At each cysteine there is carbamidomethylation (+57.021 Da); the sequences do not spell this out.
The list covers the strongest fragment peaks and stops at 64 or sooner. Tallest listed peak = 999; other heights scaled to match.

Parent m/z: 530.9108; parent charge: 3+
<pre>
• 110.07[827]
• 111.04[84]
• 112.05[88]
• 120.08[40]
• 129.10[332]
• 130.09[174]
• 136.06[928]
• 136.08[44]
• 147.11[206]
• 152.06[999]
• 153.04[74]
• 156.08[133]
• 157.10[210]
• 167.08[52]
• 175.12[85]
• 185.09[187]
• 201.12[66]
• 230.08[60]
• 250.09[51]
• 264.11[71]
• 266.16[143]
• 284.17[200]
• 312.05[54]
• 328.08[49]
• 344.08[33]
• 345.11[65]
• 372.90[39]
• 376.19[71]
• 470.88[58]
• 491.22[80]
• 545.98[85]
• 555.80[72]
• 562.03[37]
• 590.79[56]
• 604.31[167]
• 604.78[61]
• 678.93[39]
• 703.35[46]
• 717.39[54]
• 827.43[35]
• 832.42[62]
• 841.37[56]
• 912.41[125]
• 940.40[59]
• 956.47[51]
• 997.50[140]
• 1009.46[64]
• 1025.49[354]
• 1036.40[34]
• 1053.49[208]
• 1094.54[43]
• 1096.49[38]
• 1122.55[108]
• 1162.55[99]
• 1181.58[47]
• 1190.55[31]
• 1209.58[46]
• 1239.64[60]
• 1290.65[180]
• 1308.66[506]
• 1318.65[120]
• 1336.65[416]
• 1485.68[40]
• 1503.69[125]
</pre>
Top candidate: SPS(+79.97)EERVEEALHK
Assignment confidence: leaning
Other candidates: S(+79.97)PSEERVEEALHK [doubtful]
Protein: FH2 domain-containing protein (A0A913X9G7)
Taxon: Exaiptasia diaphana
Measured neutral mass: 1589.711 Da
Marked peaks (top candidate):
* 110.07 = H immonium
* 1308.66 = y11-H3PO4
* 129.10 = y1-H2O
* 157.10 = a2
* 147.11 = y1
* 284.17 = y2
* 185.09 = b2
* 130.09 = y1-NH3
* 266.16 = y2-H2O
* 1503.69 = y12
* 555.80 = y9²⁺
* 1239.64 = y10
* 167.08 = b2-H2O
* 1209.58 = b11-H3PO4
* 1485.68 = y12-H2O
* 1096.49 = b10-H3PO4

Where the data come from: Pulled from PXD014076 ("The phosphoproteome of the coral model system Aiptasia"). Species: Exaiptasia diaphana. Recorded for this sample: material: whole anemones; extract: TiO2 phosphopeptide enrichment after high pH fractionation. Proteins were subjected to digestion with trypsin. Multiply charged fragments may be listed at their singly charged m/z, since the data were charge-deconvoluted.